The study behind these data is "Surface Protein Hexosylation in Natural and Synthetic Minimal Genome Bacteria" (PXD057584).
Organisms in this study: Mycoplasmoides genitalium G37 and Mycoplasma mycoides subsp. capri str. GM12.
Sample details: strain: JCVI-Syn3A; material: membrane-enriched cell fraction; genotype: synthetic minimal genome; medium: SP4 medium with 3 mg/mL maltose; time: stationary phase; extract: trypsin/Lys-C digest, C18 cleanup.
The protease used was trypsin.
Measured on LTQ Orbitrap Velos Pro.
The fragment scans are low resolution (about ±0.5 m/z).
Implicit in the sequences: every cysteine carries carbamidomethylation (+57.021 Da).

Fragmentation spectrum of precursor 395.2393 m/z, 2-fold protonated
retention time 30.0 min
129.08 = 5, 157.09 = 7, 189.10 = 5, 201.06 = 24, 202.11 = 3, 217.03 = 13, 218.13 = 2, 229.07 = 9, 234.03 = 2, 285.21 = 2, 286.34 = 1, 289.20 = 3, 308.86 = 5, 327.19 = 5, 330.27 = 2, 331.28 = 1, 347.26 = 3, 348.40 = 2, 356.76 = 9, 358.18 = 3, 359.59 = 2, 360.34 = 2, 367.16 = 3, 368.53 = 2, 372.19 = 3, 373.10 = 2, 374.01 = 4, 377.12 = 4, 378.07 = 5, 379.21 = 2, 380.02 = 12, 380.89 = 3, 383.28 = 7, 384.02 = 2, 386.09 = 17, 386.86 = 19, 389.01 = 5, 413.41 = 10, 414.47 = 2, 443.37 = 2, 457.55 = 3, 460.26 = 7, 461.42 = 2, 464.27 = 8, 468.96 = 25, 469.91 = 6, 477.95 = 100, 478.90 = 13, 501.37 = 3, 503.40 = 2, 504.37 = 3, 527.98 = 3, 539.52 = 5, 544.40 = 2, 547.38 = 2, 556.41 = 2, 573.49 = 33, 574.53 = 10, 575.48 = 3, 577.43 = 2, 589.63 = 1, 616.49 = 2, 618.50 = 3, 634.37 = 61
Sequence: SEILISK (prob. 80%)
Precursor neutral mass: 788.464 Da
Annotation: 129.08 y1-H2O+, 189.10 a2+, 217.03 b2+, 234.03 y2+, 347.26 y3+, 386.09 p-H2O++, 460.26 y4+, 461.42 y4+ 13C, 573.49 y5+, 574.53 y5+ 13C